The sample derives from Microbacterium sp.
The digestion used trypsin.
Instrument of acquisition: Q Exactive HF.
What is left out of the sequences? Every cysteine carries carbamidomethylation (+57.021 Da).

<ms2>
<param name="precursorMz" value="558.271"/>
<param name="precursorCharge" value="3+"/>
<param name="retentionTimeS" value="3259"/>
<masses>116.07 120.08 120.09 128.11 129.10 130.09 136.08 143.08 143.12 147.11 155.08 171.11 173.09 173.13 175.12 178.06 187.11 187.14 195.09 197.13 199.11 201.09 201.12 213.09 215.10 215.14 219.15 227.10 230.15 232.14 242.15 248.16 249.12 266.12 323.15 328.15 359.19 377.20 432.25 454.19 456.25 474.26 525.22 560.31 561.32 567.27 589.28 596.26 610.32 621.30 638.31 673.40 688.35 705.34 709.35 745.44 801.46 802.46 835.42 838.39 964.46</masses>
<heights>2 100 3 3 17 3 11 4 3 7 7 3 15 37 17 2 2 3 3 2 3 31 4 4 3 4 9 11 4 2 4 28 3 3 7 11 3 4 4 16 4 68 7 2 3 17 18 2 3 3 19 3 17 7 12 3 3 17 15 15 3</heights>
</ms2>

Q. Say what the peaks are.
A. 147.11 = y(1), 248.16 = y(2), 377.20 = y(3), 474.26 = y(4), 589.28 = y(5), 688.35 = y(6), 835.42 = y(7), 964.46 = y(8), 610.32 = y(11)(2+), 195.09 = b(2), 323.15 = b(4), 454.19 = b(5), 567.27 = b(6), 638.31 = b(7), 709.35 = b(8), 838.39 = b(9), 129.10 = y(1)-H2O, 130.09 = y(1)-NH3, 230.15 = y(2)-H2O, 116.07 = y(2)-NH3(2+), 359.19 = y(3)-H2O, 456.25 = y(4)-H2O, 143.08 = internal-AA, 173.09 = internal-AE-CO, 187.11 = internal-VD-CO, 199.11 = internal-PE-CO, 201.09 = internal-AE, 213.09 = internal-DP, 215.10 = internal-VD, 227.10 = internal-PE, 266.12 = internal-HGA, 328.15 = internal-PET, 120.08 = imm F

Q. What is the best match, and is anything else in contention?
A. GHGAMIAAEFVDPETK (0.99)

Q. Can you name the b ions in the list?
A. b2, b4, b5, b6, b7, b8 and b9.

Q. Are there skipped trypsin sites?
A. Missed sites: 0.

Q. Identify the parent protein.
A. 4-aminobutyrate aminotransferase (gabT, A0A4Y4B4Y3, Microbacterium maritypicum), residues 380 to 395.

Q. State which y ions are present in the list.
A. y1, y2, y3, y4, y5, y6, y7, y8 and y11.